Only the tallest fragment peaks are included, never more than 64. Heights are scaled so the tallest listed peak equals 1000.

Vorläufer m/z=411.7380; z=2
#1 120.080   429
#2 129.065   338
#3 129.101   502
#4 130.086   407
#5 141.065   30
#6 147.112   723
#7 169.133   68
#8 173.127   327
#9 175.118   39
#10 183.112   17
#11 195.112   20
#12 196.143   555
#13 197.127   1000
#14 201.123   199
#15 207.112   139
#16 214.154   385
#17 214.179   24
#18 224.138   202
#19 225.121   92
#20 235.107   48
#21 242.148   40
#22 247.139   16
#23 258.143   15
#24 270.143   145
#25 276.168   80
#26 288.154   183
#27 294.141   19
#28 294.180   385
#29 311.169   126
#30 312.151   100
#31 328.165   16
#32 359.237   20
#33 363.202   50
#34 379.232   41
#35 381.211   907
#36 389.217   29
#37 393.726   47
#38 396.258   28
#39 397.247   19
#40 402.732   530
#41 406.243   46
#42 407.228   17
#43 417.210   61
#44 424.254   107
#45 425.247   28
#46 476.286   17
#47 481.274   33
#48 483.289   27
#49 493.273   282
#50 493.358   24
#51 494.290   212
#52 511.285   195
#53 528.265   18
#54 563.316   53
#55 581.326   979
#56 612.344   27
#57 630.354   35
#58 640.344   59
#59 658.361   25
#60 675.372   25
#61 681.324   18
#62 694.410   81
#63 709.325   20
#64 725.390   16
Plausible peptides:
  QISLSFK (confidence 99%)
Modifications: none
Formula: C38H63N9O11
Cleavages seen: 6 of 6
Neutral mass: 821.461 Da
Matched peaks: 120.080 -> Imm-F | 129.101 -> y1-H2O | 130.086 -> y1-NH3 | 147.112 -> y1 | 173.127 -> internal-IS-CO | 183.112 -> internal-IS-H2O | 201.123 -> internal-IS | 207.112 -> internal-SF-CO | 214.154 -> a2 | 224.138 -> b2-H2O | 225.121 -> b2-NH3 | 235.107 -> internal-SF | 242.148 -> b2 | 270.143 -> internal-SLS-H2O | 276.168 -> y2-H2O | 288.154 -> internal-SLS | 294.180 -> y2 | 311.169 -> b3-H2O | 312.151 -> b3-NH3 | 363.202 -> y3-H2O | 381.211 -> y3 | 402.732 -> precursor-H2O++ | 424.254 -> b4-H2O | 476.286 -> y4-H2O | 494.290 -> y4 | 511.285 -> b5-H2O | 563.316 -> y5-H2O | 581.326 -> y5 | 694.410 -> y6

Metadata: Cleavage enzyme: trypsin. The mass spectrometer used was Orbitrap Exploris 480, with HCD as the fragmentation method.